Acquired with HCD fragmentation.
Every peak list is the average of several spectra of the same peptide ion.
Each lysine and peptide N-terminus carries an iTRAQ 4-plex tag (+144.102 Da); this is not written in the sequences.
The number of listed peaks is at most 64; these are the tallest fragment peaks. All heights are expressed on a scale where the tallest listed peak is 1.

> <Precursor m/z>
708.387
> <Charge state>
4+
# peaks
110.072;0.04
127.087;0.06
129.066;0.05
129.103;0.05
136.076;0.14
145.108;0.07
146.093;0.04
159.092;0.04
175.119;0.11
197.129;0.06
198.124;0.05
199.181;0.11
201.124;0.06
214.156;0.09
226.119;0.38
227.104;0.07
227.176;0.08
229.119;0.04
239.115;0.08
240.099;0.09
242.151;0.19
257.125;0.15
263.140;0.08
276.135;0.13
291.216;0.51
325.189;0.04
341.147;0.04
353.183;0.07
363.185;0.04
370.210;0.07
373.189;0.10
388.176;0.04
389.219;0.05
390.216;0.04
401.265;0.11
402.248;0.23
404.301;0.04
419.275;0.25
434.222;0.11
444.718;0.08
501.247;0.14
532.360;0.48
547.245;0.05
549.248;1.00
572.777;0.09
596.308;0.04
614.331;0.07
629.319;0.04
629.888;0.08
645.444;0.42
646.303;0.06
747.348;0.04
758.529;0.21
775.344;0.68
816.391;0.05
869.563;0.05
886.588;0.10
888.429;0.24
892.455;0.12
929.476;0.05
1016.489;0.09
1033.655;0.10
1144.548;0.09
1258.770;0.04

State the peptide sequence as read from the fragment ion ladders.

A neutral mass of 2829.519 Da follows from the precursor at m/z 708.387 with charge 4+.

y series from the C-terminal end, starting value H2O + H+ (19.018):
y1 291.216: +272.198 = K(+144.10)
y2 419.275: +128.059 = Q
y3 532.360: +113.085 = L/I
y4 645.444: +113.084 = L/I
y5 758.529: +113.085 = L/I
y6 886.588: +128.059 = Q
y7 1033.655: +147.067 = F
y9 1258.770: +225.115 = a gap consistent with P + Q
The last y ion falls 1571.76 short of MH+, which corresponds to a gap of unknown composition

From the N-terminus, the b series, with one proton (1.007) as its origin:
b2 363.185: +362.178 = a gap consistent with A + M(+15.99), or M + S, after taking off the terminal +144.10
b3 434.222: +71.037 = A
b4 549.248: +115.026 = D
b5 646.303: +97.055 = P
b6 775.344: +129.041 = E
b7 888.429: +113.085 = L/I
b8 1016.489: +128.060 = Q
b9 1144.548: +128.059 = Q

The complement of y 1258.770 lies 428.22 from b 1144.548: a gap of unknown composition

These steps get as far as [362.178]ADPELQQ[428.22][225.115]FQLLLQK, leaving the gaps open. Leu and Ile weigh the same, so both are written L.

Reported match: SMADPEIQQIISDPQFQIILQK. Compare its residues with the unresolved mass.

[iTRAQ4plex]-SM accounts for the 362.178 gap (calc. 362.175).
IISD accounts for the 428.22 gap (calc. 428.227).
PQ accounts for the 225.115 gap (calc. 225.111).
Total: 2829.519 Da calculated, 2829.519 Da from the precursor.

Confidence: 0.99
Peak labels: [(549.25, "b4"), (775.34, "b6"), (291.22, "y1"), (532.36, "y3"), (645.44, "y4"), (226.12, "internal-PQ"), (419.28, "y2"), (888.43, "b7"), (402.25, "y2-17"), (758.53, "y5"), (242.15, "internal-IQ"), (257.13, "internal-QQ"), (501.25, "internal-PQFQ"), (276.14, "internal-QF"), (434.22, "b3"), (401.27, "y2-18"), (199.18, "internal-II-28"), (373.19, "internal-PQF"), (886.59, "y6"), (1033.66, "y7"), (214.16, "internal-IQ-28"), (1016.49, "b8"), (1144.55, "b9"), (629.89, "y9^2"), (227.18, "internal-II"), (614.33, "internal-PQFQI"), (227.10, "internal-PE"), (370.21, "internal-IQQ"), (145.11, "cleaved tag"), (646.30, "b5"), (201.12, "internal-IS"), (198.12, "internal-PQ-28"), (869.56, "y6-17"), (389.22, "internal-FQI"), (596.31, "internal-PEIQQ"), (1258.77, "y9"), (341.15, "internal-DPQ"), (747.35, "a6"), (363.19, "b2")]